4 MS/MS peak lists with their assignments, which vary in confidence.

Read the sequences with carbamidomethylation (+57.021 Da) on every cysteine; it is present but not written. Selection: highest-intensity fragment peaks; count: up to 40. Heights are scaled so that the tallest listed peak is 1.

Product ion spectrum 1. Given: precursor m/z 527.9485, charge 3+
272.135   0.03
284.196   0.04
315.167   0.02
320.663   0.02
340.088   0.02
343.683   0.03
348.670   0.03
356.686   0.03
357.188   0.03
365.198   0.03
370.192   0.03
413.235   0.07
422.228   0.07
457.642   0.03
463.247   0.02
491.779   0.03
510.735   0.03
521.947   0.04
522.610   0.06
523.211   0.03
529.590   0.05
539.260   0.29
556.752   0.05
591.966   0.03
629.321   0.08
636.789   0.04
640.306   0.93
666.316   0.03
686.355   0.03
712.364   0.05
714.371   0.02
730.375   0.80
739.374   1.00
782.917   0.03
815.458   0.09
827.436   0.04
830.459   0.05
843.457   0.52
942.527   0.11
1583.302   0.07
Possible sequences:
1. KGEK(+72.02)NTIVTSYNR (50%)
2. K(+72.02)GEKNTIVTSYNR (20%)
The site of the modification is ambiguous.
Peak identities under the best match:
y2-NH3 272.135
b3 315.167
b6-H2O++ 356.686
y6++ 370.192
b7++ 422.228
precursor-H2O+++ 521.947
y4 539.260
b5 629.321
y5 640.306
b6-H2O 712.364
b6 730.375
y6 739.374
b7 843.457
b8 942.527

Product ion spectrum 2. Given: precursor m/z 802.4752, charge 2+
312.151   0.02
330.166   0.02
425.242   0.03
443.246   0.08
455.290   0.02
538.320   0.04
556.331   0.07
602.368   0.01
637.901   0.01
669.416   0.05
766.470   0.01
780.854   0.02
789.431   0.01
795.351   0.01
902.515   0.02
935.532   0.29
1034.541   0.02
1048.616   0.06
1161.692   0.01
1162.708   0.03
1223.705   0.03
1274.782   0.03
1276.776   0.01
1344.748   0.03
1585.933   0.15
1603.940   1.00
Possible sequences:
1. EK(+72.02)LILPHVDVQLK (65%)
Peak identities:
b2-H2O 312.151
b2 330.166
b3-H2O 425.242
b3 443.246
b4-H2O 538.320
b4 556.331
y11++ 637.901
b5 669.416
b6 766.470
y8 935.532
y9 1048.616
y10 1161.692
y11 1274.782
b11 1344.748
precursor 1603.940

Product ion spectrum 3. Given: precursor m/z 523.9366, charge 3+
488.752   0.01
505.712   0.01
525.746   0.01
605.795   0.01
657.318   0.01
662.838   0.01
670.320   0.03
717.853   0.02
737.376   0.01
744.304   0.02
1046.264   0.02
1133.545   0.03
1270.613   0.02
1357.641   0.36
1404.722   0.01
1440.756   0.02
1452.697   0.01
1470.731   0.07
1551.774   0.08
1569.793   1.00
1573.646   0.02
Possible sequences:
1. VLSHTEEHKK(+86.04)FE (20%)
2. VLSHTEEHK(+86.04)KFE (20%)
The site of the modification is ambiguous.
Peak identities under the best match:
y10-H2O++ 670.320
y8 1133.545
y9 1270.613
y10 1357.641
b11-H2O 1404.722
y11-H2O 1452.697
y11 1470.731
precursor 1569.793

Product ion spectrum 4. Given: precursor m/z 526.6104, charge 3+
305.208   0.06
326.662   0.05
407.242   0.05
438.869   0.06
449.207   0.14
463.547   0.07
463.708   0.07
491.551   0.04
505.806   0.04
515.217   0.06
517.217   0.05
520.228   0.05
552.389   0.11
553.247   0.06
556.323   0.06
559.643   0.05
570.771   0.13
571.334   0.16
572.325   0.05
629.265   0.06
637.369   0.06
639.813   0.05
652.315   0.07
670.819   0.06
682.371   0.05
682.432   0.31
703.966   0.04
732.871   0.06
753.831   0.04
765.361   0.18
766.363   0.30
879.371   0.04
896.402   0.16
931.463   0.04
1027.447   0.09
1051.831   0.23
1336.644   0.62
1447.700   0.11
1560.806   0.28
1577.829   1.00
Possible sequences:
1. IKPVLMMNK(+86.04)M(+15.99)DR (75%)
Peak identities:
b7++ 407.242
y8++ 570.771
b9++ 571.334
b6 682.432
y11++ 732.871
y5 765.361
y6-NH3 879.371
y6 896.402
y7 1027.447
y10 1336.644
y11-NH3 1447.700
precursor 1577.829

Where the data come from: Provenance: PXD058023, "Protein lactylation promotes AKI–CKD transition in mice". Origin (species): Mus musculus. Digest: trypsin. Analysis was carried out on timsTOF Pro. Charge deconvolution was applied to those fragments whose charge was readable.